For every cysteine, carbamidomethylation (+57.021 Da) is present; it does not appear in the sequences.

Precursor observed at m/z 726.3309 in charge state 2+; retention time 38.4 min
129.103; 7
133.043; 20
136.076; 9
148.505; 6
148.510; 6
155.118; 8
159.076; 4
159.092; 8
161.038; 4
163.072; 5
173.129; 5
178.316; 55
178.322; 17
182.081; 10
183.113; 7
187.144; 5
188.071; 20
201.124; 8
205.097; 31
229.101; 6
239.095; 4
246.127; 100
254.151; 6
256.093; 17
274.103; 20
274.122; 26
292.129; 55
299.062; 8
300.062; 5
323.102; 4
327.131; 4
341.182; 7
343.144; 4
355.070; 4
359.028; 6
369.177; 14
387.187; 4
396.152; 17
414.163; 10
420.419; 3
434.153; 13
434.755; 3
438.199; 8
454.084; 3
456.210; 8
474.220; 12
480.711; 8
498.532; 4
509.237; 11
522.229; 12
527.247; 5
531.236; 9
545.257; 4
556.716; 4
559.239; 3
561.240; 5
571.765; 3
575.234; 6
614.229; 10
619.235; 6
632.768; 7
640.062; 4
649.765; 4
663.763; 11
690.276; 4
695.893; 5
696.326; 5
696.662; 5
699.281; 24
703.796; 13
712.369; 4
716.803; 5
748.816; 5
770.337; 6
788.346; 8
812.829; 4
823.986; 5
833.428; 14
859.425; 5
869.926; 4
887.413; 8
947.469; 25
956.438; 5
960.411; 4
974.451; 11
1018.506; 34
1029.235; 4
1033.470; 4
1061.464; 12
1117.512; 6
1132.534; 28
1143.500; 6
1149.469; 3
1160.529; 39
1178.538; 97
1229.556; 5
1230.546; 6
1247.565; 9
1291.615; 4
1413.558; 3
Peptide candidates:
1. CICANGRQTVSW (prob. 0.99)
Mods: only the fixed ones; Formula: C59H94N20O19S2; Calculated monoisotopic mass: 1450.6446 Da; Precursor error: +1.9 ppm; Cleavages seen: 9 of 11; Source protein: Alpha-2-macroglobulin (A2M, P01023); Location: 847-858; Cleavage: one end was not made by the enzyme
Annotation: a2 (246.127); y10 (1178.538); y2 (292.129); b10 (1160.529); y9 (1018.506); y1 (205.097); a10 (1132.534); b2 (274.122); y8 (947.469); a1 (133.043); y7 (833.428); b3 (434.153); b9-H2O²⁺ (522.229); b9 (1061.464); b11 (1247.565); b9²⁺ (531.236); b8²⁺ (480.711); int. TV (201.124); imm. W (159.092); int. TV-H2O (183.113); b11-NH3 (1230.546); b10-NH3 (1143.500); b5 (619.235); int. TV-CO (173.129); b11-H2O (1229.556); b8 (960.411); a9 (1033.470); y11 (1291.615); b10-H2O²⁺ (571.765)

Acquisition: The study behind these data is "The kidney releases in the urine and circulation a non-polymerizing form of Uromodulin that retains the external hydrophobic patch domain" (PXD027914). organism=Homo sapiens. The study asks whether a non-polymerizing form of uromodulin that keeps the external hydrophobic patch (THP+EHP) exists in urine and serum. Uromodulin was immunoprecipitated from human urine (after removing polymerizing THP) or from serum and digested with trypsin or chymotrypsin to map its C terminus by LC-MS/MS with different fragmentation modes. The sample: method: Orbitrap Fusion Lumos, chymotrypsin digest, EThcD. Protease for the digest: chymotrypsin. The fragmentation method was HCD.